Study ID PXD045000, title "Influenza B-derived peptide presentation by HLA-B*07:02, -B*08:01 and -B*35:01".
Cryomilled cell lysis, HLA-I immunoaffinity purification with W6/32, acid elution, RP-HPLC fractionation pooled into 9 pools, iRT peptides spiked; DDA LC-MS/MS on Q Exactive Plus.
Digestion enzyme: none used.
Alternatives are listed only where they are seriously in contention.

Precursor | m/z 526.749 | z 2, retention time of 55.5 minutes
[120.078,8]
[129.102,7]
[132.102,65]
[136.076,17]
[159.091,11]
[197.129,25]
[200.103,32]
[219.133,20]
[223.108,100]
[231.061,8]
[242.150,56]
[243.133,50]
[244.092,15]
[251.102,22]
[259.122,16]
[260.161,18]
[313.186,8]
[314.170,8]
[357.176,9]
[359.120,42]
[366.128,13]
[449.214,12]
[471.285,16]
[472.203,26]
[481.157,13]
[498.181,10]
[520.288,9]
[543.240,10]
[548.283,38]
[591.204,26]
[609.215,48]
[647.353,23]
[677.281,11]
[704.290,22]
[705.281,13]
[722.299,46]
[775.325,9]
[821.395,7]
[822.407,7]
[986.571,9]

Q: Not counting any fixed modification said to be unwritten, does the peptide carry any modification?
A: No reportable modification.

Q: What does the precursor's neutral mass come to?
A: 1051.483 Da, obtained as 2 × (m/z − 1.00728).

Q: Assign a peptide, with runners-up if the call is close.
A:
#1 SYDDQLAQI, firm, 99%

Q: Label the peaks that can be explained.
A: [(132.102, "y1"), (136.076, "immonium Y"), (200.103, "int(AQ)"), (223.108, "a2"), (231.061, "int(DD)"), (242.150, "y2-H2O"), (243.133, "y2-NH3"), (244.092, "int(DQ)"), (251.102, "b2"), (260.161, "y2"), (313.186, "y3-H2O"), (314.170, "y3-NH3"), (357.176, "int(DQL)"), (359.120, "int(DDQ)"), (366.128, "b3"), (472.203, "int(DDQL)"), (481.157, "b4"), (591.204, "b5-H2O"), (609.215, "b5"), (704.290, "b6-H2O"), (722.299, "b6"), (775.325, "b7-H2O")]

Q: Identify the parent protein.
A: Mitochondrial assembly of ribosomal large subunit protein 1 (MALSU1, Q96EH3), residues 198 to 206.

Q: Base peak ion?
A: For m/z 223.108, the assignment is a2: the first 2 residues (SY), charge 1+, minus CO.